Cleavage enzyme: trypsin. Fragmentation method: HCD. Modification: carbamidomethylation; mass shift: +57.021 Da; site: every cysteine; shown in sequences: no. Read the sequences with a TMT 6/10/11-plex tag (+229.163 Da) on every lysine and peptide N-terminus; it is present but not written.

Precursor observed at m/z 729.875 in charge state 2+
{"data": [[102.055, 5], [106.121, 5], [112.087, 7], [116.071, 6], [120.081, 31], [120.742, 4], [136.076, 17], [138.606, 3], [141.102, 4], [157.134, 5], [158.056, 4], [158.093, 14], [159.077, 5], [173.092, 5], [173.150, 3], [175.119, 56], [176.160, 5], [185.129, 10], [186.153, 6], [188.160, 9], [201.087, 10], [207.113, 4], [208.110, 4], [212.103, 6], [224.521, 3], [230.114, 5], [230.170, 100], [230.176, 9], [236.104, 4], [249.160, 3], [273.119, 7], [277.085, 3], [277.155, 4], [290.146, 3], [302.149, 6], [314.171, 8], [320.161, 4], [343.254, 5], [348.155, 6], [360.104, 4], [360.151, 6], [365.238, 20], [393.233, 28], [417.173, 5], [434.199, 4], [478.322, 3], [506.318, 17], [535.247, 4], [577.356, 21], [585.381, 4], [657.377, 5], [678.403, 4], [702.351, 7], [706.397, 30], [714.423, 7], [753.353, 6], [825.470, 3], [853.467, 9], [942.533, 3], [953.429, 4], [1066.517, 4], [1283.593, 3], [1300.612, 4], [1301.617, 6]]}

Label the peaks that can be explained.
mz,ion
175.119,y1
290.146,y2
434.199,y4
535.247,y5
753.353,y7
953.429,y9
1066.517,y10
393.233,b1
506.318,b2
577.356,b3
706.397,b4
853.467,b5
158.093,y1-NH3
273.119,y2-NH3
360.151,y3-NH3
417.173,y4-NH3
365.238,a1
478.322,a2
678.403,a4
825.470,a5
157.134,internal-LA-CO
159.077,internal-TG
173.092,internal-AT
185.129,internal-LA
201.087,internal-AE
212.103,internal-ATG-H2O
230.114,internal-ATG
302.149,internal-FAT-H2O
314.171,internal-LAE
320.161,internal-FAT
348.155,internal-AEF
102.055,Imm-E
112.087,Imm-R-NH3
120.081,Imm-F
136.076,Imm-Y
230.170,tag ion

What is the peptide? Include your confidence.
  YLAEFATGSDR (confidence 0.99)

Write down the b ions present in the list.
b1, b2, b3, b4 and b5.

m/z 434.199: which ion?
m/z 434.199 is y4: the last 4 residues (GSDR), charge 1+.

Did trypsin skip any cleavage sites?
None.

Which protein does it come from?
14-3-3 protein epsilon (14-3-3epsilon, P92177), residues 131 to 141 (shared; other genes: 1).